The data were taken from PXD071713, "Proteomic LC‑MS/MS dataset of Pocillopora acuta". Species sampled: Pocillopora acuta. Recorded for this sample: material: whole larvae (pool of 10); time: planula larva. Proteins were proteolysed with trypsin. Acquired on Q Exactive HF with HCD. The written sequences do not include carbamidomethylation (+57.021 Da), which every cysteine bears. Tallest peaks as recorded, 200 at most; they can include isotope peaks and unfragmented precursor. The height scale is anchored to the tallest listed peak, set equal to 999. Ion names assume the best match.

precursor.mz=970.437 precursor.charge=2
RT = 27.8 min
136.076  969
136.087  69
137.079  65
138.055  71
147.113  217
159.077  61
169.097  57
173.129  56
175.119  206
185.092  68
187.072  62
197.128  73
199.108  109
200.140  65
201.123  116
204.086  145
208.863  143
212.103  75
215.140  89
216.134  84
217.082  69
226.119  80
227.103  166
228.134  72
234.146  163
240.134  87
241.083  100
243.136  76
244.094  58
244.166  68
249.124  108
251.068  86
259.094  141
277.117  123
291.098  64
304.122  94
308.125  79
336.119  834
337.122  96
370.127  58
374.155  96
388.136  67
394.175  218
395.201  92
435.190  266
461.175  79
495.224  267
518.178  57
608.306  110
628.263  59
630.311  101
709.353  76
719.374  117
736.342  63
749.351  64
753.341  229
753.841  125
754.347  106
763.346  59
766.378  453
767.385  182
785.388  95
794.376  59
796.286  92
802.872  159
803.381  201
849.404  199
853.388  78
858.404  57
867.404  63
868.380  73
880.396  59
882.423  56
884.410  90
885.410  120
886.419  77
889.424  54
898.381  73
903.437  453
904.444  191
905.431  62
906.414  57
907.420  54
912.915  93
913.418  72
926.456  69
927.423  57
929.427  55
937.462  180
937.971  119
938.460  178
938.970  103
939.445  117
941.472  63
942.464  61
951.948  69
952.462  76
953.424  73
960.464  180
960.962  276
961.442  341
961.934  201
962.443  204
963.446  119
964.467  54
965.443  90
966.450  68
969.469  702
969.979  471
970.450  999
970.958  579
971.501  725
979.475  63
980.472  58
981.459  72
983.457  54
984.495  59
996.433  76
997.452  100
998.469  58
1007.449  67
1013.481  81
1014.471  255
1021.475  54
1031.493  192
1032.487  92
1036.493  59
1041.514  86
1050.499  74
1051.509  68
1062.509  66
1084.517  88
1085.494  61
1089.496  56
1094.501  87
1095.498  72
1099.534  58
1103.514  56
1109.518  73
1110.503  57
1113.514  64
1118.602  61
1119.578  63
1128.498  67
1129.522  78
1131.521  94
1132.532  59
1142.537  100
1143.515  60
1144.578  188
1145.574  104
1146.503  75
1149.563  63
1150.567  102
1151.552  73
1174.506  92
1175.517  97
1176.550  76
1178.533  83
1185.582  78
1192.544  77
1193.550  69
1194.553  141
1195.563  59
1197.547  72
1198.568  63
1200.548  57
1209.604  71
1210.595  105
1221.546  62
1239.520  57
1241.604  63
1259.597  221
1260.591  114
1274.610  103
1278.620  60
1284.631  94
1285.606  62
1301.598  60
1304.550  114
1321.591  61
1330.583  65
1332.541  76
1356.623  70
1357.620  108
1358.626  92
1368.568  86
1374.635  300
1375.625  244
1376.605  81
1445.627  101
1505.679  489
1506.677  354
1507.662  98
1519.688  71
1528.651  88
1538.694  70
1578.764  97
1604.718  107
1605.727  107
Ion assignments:
* 147.113 = y1 +K
* 234.146 = y2 +S
* 394.175 = y3 +C
* 495.224 = y4 +T
* 608.306 = y5 +L
* 709.353 = y6 +T
* 766.378 = y7 +G
* 903.437 = y8 +H
* 1031.493 = y9 +Q
* 1144.578 = y10 +I
* 1259.597 = y11 +D
* 630.311 = y11^2+
* 1374.635 = y12 +D
* 1505.679 = y13 +M
* 753.341 = y13^2+
* 1604.718 = y14 +V
* 802.872 = y14^2+
* 884.410 = y15^2+ +Y
* 912.915 = y16^2+ +G
* 336.119 = b3 +DGY
* 435.190 = b4 +V
* 796.286 = b7 +MDD
* 1332.541 = b12
* 1445.627 = b13 +L
* 216.134 = y2-H2O
* 749.351 = y7-NH3
* 1013.481 = y9-H2O
* 1014.471 = y9-NH3
* 1241.604 = y11-H2O
* 1356.623 = y12-H2O
* 1357.620 = y12-NH3
* 1528.651 = b14-H2O
* 308.125 = a3
* 1304.550 = a12
* 159.077 = GT internal
* 197.128 = TL-H2O internal
* 215.140 = TL internal
* 136.076 = imm. Y
* 137.079 = imm. Y isotope
* 337.122 = b3 isotope
* 753.841 = y13^2+ isotope
* 754.347 = y13^2+ 2nd isotope
* 767.385 = y7 isotope
* 803.381 = y14^2+ isotope
* 904.444 = y8 isotope
* 913.418 = y16^2+ isotope
* 1145.574 = y10 isotope
* 1260.591 = y11 isotope
* 1358.626 = y12-NH3 isotope
* 1506.677 = y13 isotope
* 1605.727 = y14 isotope
Best candidate: DGYVMDDIQHGTLTCSK (confidence 0.90)
Chemical formula: C80H126N22O30S2 | Backbone bonds with an ion: 16 of 16